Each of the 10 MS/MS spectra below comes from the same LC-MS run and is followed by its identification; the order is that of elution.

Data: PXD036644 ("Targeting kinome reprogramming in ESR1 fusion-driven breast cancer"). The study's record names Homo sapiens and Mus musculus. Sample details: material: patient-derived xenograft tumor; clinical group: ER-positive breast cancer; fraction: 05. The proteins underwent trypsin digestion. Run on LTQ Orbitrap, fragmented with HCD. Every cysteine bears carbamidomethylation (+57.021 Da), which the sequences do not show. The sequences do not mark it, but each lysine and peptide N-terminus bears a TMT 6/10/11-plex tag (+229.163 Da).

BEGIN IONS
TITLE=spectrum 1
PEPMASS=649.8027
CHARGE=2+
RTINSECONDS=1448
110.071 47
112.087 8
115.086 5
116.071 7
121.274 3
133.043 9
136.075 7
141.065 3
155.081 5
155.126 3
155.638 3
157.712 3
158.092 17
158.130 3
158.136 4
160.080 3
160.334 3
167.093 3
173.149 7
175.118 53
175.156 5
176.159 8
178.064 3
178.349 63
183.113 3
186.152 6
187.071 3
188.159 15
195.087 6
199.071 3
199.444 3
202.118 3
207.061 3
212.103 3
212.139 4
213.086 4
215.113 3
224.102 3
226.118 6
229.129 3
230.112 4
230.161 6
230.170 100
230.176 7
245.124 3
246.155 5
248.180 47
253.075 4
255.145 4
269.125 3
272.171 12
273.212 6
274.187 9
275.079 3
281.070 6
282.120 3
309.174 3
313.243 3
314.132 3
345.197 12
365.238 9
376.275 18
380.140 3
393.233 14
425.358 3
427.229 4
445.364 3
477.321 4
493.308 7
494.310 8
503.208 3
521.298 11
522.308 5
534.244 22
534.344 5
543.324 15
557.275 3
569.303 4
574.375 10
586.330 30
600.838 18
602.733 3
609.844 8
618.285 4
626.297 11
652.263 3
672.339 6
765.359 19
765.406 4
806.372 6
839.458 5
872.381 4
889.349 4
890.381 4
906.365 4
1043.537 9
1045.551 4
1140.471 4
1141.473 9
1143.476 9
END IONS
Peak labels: 175.118 [y1], 246.155 [y2], 534.244 [y4], 906.365 [y7], 393.233 [b1], 765.359 [b4], 158.092 [y1-NH3], 229.129 [y2-NH3], 889.349 [y7-NH3], 365.238 [a1], 112.087 [R-NH3 immonium], 133.043 [C(cam) immonium], 136.075 [Y immonium], 230.170 [whole tag]
Suggested sequence: YQEDCQAR, 0.95
Formula: C50[13C]4H84N15[15N]O19S

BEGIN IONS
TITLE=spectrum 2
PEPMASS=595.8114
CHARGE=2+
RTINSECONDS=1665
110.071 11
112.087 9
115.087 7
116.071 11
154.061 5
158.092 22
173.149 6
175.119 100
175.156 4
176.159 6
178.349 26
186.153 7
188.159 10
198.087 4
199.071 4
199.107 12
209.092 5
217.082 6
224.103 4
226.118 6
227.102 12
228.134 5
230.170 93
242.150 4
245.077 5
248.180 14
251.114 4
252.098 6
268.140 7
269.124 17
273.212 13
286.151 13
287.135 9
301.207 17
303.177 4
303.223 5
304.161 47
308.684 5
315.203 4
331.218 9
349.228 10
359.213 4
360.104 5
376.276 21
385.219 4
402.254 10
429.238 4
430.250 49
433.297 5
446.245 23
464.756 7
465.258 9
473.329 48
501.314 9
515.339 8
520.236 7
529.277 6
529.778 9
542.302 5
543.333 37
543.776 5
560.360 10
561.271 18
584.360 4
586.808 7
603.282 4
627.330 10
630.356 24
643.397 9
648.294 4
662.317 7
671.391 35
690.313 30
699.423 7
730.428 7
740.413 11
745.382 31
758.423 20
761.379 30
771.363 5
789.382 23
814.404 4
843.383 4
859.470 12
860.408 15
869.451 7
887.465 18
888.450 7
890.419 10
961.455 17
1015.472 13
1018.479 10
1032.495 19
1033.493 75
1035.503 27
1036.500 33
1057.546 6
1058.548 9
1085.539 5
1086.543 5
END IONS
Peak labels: 175.119 [y1], 304.161 [y2], 520.236 [y4], 648.294 [y5], 761.379 [y6], 890.419 [y7], 301.207 [b1], 430.250 [b2], 543.333 [b3], 671.391 [b4], 758.423 [b5], 887.465 [b6], 158.092 [y1-NH3], 286.151 [y2-H2O], 287.135 [y2-NH3], 740.413 [b5-H2O], 869.451 [b6-H2O], 273.212 [a1], 402.254 [a2], 515.339 [a3], 643.397 [a4], 730.428 [a5], 859.470 [a6], 586.808 [prec-H2O^2], 112.087 [R-NH3 immonium], 230.170 [whole tag]
Suggested sequence: AELQSEER, 0.95
Formula: C46[13C]4H84N13[15N]O19
Further peaks fit a co-eluting peptide: TDDEVVQR, charge 2, m/z 595.81; its peaks: 303.177 [y2], 446.245 [b2], 501.314 [y4], 561.271 [b3], 630.356 [y5], 690.313 [b4], 745.382 [y6], 789.382 [b5], 860.408 [y7], 888.450 [b6]

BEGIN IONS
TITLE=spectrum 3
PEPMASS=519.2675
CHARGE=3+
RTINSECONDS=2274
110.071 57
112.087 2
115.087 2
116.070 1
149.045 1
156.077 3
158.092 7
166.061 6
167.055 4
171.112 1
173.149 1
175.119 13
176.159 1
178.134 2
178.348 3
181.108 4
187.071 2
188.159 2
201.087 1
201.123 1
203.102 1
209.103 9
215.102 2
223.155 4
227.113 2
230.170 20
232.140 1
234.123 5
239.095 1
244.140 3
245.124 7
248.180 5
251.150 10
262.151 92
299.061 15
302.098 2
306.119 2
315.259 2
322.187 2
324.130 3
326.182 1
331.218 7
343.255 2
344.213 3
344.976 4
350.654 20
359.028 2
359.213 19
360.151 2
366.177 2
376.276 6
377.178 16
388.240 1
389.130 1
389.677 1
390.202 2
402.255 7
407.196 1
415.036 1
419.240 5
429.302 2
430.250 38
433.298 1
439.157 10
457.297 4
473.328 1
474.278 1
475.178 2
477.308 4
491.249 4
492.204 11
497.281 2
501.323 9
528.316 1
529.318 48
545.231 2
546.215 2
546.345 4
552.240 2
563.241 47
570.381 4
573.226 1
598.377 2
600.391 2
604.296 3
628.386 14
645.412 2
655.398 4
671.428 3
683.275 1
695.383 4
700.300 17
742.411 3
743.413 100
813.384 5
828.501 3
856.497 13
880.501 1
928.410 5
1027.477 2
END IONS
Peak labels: 175.119 [y1], 262.151 [y2], 377.178 [y3], 492.204 [y4], 563.241 [y5], 700.300 [y6], 350.654 [y6^2], 813.384 [y7], 407.196 [y7^2], 928.410 [y8], 1027.477 [y9], 359.213 [b1], 430.250 [b2], 529.318 [b3], 628.386 [b4], 743.413 [b5], 856.497 [b6], 497.281 [b7^2], 158.092 [y1-NH3], 244.140 [y2-H2O], 245.124 [y2-NH3], 360.151 [y3-NH3], 475.178 [y4-NH3], 545.231 [y5-H2O], 546.215 [y5-NH3], 683.275 [y6-NH3], 331.218 [a1], 402.255 [a2], 501.323 [a3], 600.391 [a4], 828.501 [a6], 171.112 [int(AV)], 181.108 [int(HA-CO)], 187.071 [int(AD)], 209.103 [int(HA)], 215.102 [int(VD)], 223.155 [int(LH-CO)], 251.150 [int(LH)], 302.098 [int(ADD)], 322.187 [int(LHA)], 324.130 [int(HAD)], 366.177 [int(DLH)], 389.130 [int(ADDS)], 439.157 [int(HADD)], 110.071 [H immonium], 112.087 [R-NH3 immonium], 230.170 [whole tag]
Suggested sequence: EAVVDLHADDSR, 0.99
Formula: C62[13C]4H107N18[15N]O24

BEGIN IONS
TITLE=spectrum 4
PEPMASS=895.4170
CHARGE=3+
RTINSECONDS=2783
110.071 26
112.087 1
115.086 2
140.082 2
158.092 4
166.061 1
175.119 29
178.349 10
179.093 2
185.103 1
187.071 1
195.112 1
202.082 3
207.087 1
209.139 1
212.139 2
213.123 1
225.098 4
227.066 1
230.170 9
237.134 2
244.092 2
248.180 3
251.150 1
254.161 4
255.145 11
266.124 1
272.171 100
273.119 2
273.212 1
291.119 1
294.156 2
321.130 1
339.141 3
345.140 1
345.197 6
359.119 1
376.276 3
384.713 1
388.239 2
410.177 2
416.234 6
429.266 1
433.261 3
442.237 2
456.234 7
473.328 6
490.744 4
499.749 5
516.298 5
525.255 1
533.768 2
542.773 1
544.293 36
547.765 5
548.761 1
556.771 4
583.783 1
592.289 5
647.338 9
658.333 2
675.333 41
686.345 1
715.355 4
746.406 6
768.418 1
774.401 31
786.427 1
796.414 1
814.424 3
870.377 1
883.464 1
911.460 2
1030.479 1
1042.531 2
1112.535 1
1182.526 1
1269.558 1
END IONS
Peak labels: 175.119 [y1], 272.171 [y2], 686.345 [y6], 1030.479 [y9], 345.197 [b1], 416.234 [b2], 544.293 [b3], 675.333 [b4], 774.401 [b5], 911.460 [b6], 456.234 [b6^2], 499.749 [b7^2], 1112.535 [b8], 556.771 [b8^2], 592.289 [b9^2], 158.092 [y1-NH3], 254.161 [y2-H2O], 255.145 [y2-NH3], 490.744 [b7-H2O^2], 547.765 [b8-H2O^2], 388.239 [a2], 516.298 [a3], 647.338 [a4], 746.406 [a5], 883.464 [a6], 202.082 [int(SN)], 207.087 [int(HS-H2O)], 209.139 [int(VH-CO)], 225.098 [int(HS)], 237.134 [int(VH)], 244.092 [int(NE)], 273.119 [int(SNA)], 321.130 [int(HSN-H2O)], 339.141 [int(HSN)], 345.140 [int(DTQ)], 359.119 [int(NED)], 410.177 [int(HSNA)], 110.071 [H immonium], 112.087 [R-NH3 immonium], 230.170 [whole tag]
Suggested sequence: DAQMVHSNALNEDTQDELGDPR, 0.99
Formula: C106[13C]4H175N32[15N]O43S

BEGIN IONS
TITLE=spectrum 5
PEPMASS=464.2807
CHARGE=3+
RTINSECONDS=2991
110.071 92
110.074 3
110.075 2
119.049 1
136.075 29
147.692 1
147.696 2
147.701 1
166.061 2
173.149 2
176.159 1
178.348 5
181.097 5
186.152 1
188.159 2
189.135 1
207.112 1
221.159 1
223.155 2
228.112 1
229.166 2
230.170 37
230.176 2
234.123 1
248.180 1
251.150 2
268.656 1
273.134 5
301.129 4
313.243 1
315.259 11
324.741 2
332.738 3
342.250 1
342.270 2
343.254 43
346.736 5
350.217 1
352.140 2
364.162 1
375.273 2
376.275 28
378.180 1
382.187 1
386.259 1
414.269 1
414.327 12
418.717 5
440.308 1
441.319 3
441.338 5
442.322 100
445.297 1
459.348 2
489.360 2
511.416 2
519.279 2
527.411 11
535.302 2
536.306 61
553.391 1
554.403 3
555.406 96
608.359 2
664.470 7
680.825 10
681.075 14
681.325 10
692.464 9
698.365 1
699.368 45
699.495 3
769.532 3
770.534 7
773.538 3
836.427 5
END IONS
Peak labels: 376.275 [y1], 536.306 [y2], 268.656 [y2^2], 699.368 [y3], 836.427 [y4], 418.717 [y4^2], 343.254 [b1], 442.322 [b2], 555.406 [b3], 692.464 [b4], 346.736 [b4^2], 519.279 [y2-NH3], 315.259 [a1], 414.327 [a2], 527.411 [a3], 664.470 [a4], 223.155 [int(LH-CO)], 251.150 [int(LH)], 273.134 [int(HY-CO)], 301.129 [int(HY)], 350.217 [int(VLH)], 110.071 [H immonium], 136.075 [Y immonium], 230.170 [whole tag]
Suggested sequence: LVLHYCK, 0.99
Formula: C59[13C]8H109N13[15N]2O14S

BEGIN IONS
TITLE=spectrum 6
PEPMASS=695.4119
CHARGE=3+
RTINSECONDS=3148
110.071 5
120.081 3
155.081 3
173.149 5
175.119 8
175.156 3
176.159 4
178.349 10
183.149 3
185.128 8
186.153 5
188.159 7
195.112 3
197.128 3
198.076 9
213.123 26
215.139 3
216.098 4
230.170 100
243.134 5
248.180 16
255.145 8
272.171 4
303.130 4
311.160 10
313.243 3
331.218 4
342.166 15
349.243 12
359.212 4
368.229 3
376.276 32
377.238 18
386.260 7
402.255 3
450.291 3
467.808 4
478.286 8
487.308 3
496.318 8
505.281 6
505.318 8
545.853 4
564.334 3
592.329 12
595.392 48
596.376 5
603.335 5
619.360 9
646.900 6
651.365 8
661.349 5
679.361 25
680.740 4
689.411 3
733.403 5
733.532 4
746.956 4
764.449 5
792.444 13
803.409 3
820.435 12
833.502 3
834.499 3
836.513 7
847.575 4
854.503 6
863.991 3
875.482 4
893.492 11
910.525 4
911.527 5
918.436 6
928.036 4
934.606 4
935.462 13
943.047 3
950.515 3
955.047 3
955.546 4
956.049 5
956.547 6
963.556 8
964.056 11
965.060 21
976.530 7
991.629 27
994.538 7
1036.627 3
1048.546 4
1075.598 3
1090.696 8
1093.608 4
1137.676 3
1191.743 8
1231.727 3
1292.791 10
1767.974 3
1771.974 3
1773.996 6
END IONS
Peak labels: 376.276 [y1], 733.532 [y2], 847.575 [y3], 934.606 [y4], 467.808 [y4^2], 991.629 [y5], 496.318 [y5^2], 1090.696 [y6], 545.853 [y6^2], 1191.743 [y7], 596.376 [y7^2], 1292.791 [y8], 646.900 [y8^2], 746.956 [y10^2], 854.503 [y12^2], 377.238 [b1], 478.286 [b2], 592.329 [b3], 679.361 [b4], 792.444 [b5], 893.492 [b6], 994.538 [b7], 1093.608 [b8], 487.308 [y5-H2O^2], 661.349 [b4-H2O], 875.482 [b6-H2O], 976.530 [b7-H2O], 1075.598 [b8-H2O], 349.243 [a1], 450.291 [a2], 564.334 [a3], 651.365 [a4], 764.449 [a5], 689.411 [prec-H2O^3], 303.130 [int(TNS)], 120.081 [F immonium], 230.170 [whole tag]
Suggested sequence: FTNSLTTVGSNKK, 0.99
Formula: C84[13C]12H161N20[15N]3O27

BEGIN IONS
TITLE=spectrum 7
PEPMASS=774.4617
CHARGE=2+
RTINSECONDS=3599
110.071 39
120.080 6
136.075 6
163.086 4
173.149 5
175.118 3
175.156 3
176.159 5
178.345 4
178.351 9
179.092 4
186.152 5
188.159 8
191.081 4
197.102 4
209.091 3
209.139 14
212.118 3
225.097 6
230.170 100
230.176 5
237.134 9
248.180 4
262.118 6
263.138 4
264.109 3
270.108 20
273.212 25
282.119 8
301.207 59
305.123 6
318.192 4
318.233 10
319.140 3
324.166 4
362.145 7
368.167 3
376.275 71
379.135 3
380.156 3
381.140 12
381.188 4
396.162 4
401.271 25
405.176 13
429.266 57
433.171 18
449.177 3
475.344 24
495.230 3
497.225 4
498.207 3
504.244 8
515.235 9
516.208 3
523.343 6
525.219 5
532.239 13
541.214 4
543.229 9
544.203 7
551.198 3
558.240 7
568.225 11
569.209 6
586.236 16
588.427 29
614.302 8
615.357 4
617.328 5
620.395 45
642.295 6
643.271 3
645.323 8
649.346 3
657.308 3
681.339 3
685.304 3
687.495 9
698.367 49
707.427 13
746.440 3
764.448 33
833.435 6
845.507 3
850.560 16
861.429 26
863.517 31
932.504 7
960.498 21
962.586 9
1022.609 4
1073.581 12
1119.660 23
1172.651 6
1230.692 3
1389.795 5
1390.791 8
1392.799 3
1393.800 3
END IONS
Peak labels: 376.275 [y1], 475.344 [y2], 588.427 [y3], 687.495 [y4], 850.560 [y5], 1022.609 [y7], 1119.660 [y8], 301.207 [b1], 429.266 [b2], 698.367 [b5], 861.429 [b6], 960.498 [b7], 1073.581 [b8], 1172.651 [b9], 1230.692 [y9-NH3], 615.357 [y9-H2O^2], 681.339 [b5-NH3], 273.212 [a1], 401.271 [a2], 833.435 [a6], 932.504 [a7], 270.108 [int(PGD)], 433.171 [int(PGDY)], 532.239 [int(PGDYV)], 645.323 [int(PGDYVL)], 136.075 [Y immonium], 230.170 [whole tag]
Suggested sequence: AQPGDYVLVK, 0.99
Formula: C66[13C]8H120N14[15N]2O19

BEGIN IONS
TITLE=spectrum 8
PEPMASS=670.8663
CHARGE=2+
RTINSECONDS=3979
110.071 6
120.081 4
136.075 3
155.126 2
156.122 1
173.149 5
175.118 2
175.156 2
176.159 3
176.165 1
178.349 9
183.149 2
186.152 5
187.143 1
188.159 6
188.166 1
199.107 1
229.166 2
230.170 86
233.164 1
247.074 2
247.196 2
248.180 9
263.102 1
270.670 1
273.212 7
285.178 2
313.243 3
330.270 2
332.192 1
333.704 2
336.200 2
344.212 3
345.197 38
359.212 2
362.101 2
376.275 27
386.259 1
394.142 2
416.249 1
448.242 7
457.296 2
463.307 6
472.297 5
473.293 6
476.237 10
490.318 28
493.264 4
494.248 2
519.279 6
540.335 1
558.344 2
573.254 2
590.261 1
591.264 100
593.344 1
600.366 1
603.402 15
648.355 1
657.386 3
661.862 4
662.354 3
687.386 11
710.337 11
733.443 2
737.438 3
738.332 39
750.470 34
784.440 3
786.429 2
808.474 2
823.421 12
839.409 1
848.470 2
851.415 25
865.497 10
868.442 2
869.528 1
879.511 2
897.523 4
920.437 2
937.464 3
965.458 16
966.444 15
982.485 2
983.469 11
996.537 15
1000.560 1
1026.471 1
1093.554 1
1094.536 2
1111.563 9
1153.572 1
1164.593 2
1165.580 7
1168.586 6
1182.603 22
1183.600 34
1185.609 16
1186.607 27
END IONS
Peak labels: 376.275 [y1], 490.318 [y2], 603.402 [y3], 750.470 [y4], 865.497 [y5], 996.537 [y6], 345.197 [b1], 476.237 [b2], 591.264 [b3], 738.332 [b4], 851.415 [b5], 965.458 [b6], 473.293 [y2-NH3], 733.443 [y4-NH3], 848.470 [y5-NH3], 573.254 [b3-H2O], 448.242 [a2], 710.337 [a4], 823.421 [a5], 937.464 [a6], 661.862 [prec-H2O^2], 662.354 [prec-NH3^2], 247.074 [int(MD)], 263.102 [int(DF)], 394.142 [int(MDF)], 120.081 [F immonium], 230.170 [whole tag]
Suggested sequence: DMDFLNK, 0.99
Formula: C54[13C]8H99N11[15N]2O17S

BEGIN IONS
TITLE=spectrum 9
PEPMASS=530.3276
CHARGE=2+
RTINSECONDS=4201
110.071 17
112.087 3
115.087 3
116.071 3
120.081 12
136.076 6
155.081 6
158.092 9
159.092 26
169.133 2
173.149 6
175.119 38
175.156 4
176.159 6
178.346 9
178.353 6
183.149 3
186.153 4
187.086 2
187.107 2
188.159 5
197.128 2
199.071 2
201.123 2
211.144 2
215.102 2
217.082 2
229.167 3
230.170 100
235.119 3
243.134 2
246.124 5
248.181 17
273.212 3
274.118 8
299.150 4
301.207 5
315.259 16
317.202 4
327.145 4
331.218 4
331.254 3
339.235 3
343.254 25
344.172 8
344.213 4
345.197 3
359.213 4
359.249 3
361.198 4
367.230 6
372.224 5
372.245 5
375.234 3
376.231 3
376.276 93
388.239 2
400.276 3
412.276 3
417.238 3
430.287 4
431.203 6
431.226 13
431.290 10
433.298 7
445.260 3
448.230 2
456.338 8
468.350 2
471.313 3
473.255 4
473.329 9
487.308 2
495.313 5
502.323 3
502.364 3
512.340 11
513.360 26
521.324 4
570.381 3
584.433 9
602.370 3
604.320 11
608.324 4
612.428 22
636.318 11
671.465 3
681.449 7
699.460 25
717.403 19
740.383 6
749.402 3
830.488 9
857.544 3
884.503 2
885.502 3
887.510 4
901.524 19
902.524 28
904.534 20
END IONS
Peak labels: 175.119 [y1], 361.198 [y2], 448.230 [y3], 604.320 [y5], 717.403 [y6], 343.254 [b1], 456.338 [b2], 513.360 [b3], 612.428 [b4], 699.460 [b5], 158.092 [y1-NH3], 344.172 [y2-NH3], 431.203 [y3-NH3], 681.449 [b5-H2O], 315.259 [a1], 584.433 [a4], 671.465 [a5], 521.324 [prec-H2O^2], 112.087 [R-NH3 immonium], 159.092 [W immonium], 230.170 [whole tag]
Suggested sequence: LLGVSWR, 0.99
Formula: C47[13C]4H83N12[15N]O11

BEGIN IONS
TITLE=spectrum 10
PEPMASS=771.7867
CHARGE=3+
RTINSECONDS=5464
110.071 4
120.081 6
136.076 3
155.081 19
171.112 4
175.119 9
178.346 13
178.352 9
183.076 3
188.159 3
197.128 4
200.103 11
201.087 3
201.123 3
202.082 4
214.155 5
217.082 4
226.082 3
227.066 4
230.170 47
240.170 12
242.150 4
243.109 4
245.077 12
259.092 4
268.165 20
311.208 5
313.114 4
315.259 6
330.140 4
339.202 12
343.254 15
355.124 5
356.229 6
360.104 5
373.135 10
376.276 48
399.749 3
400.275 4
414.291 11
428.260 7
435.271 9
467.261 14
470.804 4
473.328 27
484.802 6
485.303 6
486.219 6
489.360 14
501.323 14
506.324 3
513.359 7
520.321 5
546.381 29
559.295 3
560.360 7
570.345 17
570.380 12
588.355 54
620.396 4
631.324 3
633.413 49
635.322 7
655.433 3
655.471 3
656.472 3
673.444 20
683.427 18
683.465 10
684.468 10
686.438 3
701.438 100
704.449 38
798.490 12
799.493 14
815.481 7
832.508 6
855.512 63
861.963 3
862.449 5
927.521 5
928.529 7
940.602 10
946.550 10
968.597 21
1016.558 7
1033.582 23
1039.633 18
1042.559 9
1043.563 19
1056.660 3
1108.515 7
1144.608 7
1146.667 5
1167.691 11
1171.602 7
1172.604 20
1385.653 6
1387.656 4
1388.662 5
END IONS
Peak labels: 376.276 [y1], 489.360 [y2], 546.381 [y3], 633.413 [y4], 704.449 [y5], 832.508 [y6], 946.550 [y7], 1033.582 [y8], 1146.667 [y9], 343.254 [b1], 414.291 [b2], 501.323 [b3], 588.355 [b4], 701.438 [b5], 798.490 [b6], 855.512 [b7], 968.597 [b8], 1039.633 [b9], 1167.691 [b10], 686.438 [y5-H2O], 815.481 [y6-NH3], 1016.558 [y8-NH3], 570.345 [b4-H2O], 683.427 [b5-H2O], 315.259 [a1], 473.328 [a3], 560.360 [a4], 673.444 [a5], 940.602 [a8], 155.081 [int(PG)], 171.112 [int(GL)], 200.103 [int(AQ)], 201.123 [int(SL)], 202.082 [int(SN)], 214.155 [int(QI-CO)], 242.150 [int(QI)], 243.109 [int(NQ)], 268.165 [int(LPG)], 330.140 [int(SNQ)], 339.202 [int(PGLA)], 467.261 [int(PGLAQ)], 230.170 [whole tag]
Suggested sequence: LASSLPGLAQISNQASGLK, 0.99
Formula: C96[13C]8H179N25[15N]2O31